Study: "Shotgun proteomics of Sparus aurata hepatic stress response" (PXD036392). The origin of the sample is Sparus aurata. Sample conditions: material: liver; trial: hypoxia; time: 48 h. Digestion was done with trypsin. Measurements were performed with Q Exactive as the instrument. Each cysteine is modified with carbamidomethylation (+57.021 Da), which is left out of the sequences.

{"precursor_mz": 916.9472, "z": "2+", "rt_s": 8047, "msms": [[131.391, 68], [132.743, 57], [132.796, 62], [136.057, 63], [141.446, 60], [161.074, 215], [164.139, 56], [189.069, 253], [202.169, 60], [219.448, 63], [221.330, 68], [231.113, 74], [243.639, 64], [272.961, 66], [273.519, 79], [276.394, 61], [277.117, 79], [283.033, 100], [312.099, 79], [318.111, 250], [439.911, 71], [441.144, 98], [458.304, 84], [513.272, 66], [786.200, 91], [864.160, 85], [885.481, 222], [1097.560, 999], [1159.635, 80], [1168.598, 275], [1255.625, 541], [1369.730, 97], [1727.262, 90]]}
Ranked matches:
  GMEFLSAPDTYYVALR	90%
Modifications: none; Elemental formula: C84H125N19O25S; Explained intensity: 62%; Backbone bonds with an ion: 7 of 15; Taxon: Sparus aurata; Measured neutral mass: 1831.880 Da
Explained peaks: a2 (161.07); b2 (189.07); int EF (277.12); b3 (318.11); y4 (458.30); y7 (885.48); y9 (1097.56); y10 (1168.60); y11 (1255.63)